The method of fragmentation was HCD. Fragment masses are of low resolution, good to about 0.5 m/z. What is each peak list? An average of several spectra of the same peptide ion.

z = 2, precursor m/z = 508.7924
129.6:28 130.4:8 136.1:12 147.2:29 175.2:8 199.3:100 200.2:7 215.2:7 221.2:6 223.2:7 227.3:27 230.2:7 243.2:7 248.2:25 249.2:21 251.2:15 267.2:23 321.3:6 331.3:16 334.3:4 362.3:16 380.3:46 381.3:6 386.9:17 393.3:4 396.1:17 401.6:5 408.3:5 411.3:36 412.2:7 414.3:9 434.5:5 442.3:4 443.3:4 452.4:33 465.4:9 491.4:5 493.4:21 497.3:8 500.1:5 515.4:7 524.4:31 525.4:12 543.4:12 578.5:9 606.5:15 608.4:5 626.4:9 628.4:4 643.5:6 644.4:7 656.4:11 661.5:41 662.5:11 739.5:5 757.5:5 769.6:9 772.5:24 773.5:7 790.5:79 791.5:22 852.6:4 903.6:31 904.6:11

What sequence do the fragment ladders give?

At charge 2+, a precursor m/z of 508.7924 gives a neutral mass of 1015.570 Da.

y series | from C-terminus | start H2O + H+ (19.018):
y1 147.2: +128.2 = K/Q
y2 248.2: +101.0 = T
y3 411.3: +163.1 = Y
y4 524.4: +113.1 = L/I
y5 661.5: +137.1 = H
y6 790.5: +129.0 = E
y7 903.6: +113.1 = L/I
Gap from the last y ion to MH+: 113.0 = L/I

b ladder, read from the N-terminal end, beginning with a proton (1.007):
b2 227.3: +226.3 = a gap (could be E + P, or L/I + L/I, in either order)
b4 493.4: +266.1 = a gap (could be C + Y, or E + H, in either order)
b5 606.5: +113.1 = L/I
b6 769.6: +163.1 = Y
Whole peptide (MH+, less water) minus the last b ion: 229.0 = a gap (could be D + N, or K/Q + T, in either order)

The peptide in the match is LLEHLYTK, at 1015.570 Da by calculation. Note that the steps do not separate L from I or K from Q.

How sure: 99%
Matched peaks:
- Imm-Y, 136.1
- y1+, 147.2
- a2+, 199.3
- b2+, 227.3
- y2-H2O+, 230.2
- y2+, 248.2
- y5++, 331.3
- y3-H2O+, 393.3
- y6++, 396.1
- y3+, 411.3
- y3+ isotope, 412.2
- y7++, 452.4
- a4+, 465.4
- b4+, 493.4
- y4+, 524.4
- y4+ isotope, 525.4
- a5+, 578.5
- b5+, 606.5
- y5-H2O+, 643.5
- y5-NH3+, 644.4
- y5+, 661.5
- y5+ isotope, 662.5
- b6+, 769.6
- y6-H2O+, 772.5
- y6+, 790.5
- y6+ isotope, 791.5
- b7-H2O+, 852.6
- y7+, 903.6
- y7+ isotope, 904.6